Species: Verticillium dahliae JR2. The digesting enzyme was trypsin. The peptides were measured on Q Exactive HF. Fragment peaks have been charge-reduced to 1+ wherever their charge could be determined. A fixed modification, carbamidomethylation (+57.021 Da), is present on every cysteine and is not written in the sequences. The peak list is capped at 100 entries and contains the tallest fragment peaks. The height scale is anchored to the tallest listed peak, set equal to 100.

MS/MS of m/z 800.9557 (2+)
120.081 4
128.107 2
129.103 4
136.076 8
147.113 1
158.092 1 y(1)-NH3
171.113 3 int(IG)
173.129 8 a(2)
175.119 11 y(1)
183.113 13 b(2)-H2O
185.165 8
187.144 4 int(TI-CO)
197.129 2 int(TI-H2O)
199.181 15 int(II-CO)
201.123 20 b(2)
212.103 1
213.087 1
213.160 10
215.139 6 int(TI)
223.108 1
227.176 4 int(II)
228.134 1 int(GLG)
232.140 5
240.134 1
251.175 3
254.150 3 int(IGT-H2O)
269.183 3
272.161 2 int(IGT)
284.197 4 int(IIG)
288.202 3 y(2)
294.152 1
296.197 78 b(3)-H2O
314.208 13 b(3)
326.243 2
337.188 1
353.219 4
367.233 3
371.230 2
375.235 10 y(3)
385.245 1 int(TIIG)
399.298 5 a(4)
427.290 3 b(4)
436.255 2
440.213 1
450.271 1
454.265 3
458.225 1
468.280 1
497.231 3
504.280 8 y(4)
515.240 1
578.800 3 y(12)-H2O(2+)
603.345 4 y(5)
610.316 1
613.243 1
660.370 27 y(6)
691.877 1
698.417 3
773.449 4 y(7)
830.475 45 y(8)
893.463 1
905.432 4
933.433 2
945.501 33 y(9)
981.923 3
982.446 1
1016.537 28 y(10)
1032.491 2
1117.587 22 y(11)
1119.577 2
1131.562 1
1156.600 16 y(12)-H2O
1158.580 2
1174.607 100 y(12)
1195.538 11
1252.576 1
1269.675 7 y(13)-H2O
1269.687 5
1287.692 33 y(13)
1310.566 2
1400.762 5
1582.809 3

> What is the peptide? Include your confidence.
VTIIGTADGLGVESLR
Estimated probability: 90%

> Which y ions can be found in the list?
y1, y2, y3, y4, y5, y6, y7, y8, y9, y10, y11, y12 and y13.

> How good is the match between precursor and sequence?
Theoretical m/z 800.9489; mass error +8.5 ppm.

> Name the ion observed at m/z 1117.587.
Identity of m/z 1117.587: y(11) - the last 11 residues (TADGLGVESLR), charge 1+.

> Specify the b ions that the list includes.
b2, b3 and b4.